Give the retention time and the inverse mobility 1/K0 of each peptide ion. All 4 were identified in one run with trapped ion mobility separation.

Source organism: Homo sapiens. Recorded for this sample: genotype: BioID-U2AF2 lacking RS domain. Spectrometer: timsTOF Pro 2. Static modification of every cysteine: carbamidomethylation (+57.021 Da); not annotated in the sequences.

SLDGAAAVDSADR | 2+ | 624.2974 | 40.3 min | 0.947
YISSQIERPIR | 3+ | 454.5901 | 42.5 min | 0.839
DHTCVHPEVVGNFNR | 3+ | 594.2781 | 42.4 min | 0.897
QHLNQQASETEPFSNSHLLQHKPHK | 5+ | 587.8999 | 35.7 min | 0.911